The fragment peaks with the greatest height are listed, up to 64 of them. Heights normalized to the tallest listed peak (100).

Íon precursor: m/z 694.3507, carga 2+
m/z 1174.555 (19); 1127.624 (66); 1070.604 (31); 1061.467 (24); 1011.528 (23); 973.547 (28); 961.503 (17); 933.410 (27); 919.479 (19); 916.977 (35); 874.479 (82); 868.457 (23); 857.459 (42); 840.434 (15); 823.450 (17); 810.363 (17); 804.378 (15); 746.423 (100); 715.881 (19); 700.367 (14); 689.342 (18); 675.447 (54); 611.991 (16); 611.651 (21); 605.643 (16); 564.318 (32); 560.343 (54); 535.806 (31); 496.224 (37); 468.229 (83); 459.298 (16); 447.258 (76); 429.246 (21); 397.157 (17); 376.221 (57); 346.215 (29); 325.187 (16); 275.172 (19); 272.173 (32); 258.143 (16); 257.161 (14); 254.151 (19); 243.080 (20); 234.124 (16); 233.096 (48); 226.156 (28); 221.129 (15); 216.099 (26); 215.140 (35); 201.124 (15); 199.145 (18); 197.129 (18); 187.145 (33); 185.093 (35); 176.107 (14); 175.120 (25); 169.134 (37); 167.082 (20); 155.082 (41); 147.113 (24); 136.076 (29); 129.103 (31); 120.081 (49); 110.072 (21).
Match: EMGPVQWLATQK
Confidence in the match: high, 90%
Other contenders: none close
Mods: none
Precursor mass error: -7.0 ppm
Matched intensity: 52%
Backbone bonds with an ion: 10 of 11
Protein match: Interleukin-17 receptor B (IL17RB, Q9NRM6)
Location: 375-386
Protein's organism: Homo sapiens
Precursor neutral mass: 1386.687 Da
What each peak is: 147.113 y1, 275.172 y2, 376.221 y3, 447.258 y4, 560.343 y5, 746.423 y6, 874.479 y7, 973.547 y8, 1070.604 y9, 535.806 y9^2+, 1127.624 y10, 564.318 y10^2+, 129.103 y1-H2O, 257.161 y2-H2O, 258.143 y2-NH3, 429.246 y4-H2O, 857.459 y7-NH3, 243.080 b2-H2O, 397.157 b4-H2O, 496.224 b5-H2O, 810.363 b7-H2O, 233.096 a2, 155.082 internal GP, 169.134 internal PV-CO, 197.129 internal PV, 254.151 internal GPV, 325.187 internal PVQ

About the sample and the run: Taxonomy: Homo sapiens. Fragmentation was carried out by HCD.